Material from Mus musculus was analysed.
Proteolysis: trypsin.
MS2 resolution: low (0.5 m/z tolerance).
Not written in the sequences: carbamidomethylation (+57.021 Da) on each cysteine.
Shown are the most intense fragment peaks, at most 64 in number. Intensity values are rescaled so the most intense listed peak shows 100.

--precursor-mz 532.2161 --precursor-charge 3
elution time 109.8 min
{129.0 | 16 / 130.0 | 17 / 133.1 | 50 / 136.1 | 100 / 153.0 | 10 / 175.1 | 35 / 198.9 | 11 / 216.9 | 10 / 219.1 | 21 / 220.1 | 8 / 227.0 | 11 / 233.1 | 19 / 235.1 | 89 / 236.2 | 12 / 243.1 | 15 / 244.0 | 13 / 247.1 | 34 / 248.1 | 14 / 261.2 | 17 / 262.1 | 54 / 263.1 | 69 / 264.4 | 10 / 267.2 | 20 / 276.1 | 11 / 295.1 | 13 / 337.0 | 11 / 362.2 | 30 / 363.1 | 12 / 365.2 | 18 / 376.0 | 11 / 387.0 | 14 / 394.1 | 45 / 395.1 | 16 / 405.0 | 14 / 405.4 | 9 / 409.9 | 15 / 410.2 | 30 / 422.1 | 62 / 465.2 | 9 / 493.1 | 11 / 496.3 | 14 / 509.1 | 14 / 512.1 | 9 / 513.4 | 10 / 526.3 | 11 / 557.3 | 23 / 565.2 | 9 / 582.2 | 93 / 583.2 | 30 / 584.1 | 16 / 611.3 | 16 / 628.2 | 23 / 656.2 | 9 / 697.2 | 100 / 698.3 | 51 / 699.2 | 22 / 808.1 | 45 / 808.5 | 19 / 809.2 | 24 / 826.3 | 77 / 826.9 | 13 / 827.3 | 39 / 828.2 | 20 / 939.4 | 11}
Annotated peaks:
mz,ion
136.1,Imm-Y
697.2,y5
582.2,y4
235.1,a2
826.3,y6
263.1,b2
422.1,y3
262.1,y2
698.3,y5 M+1
394.1,b3
175.1,y1
583.2,y4 M+1
628.2,a5
395.1,b3 M+1
509.1,b4
939.4,y7
526.3,p-H2O+++
565.2,y4-NH3
656.2,b5
Proposed peptides:
- VYMDFLEDCCSR - 99%
Formula: C66H99N17O23S3; Precursor error: +0.2 ppm; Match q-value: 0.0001; Measured neutral mass: 1593.626 Da; Residues whose order the peaks leave open: V1-Y2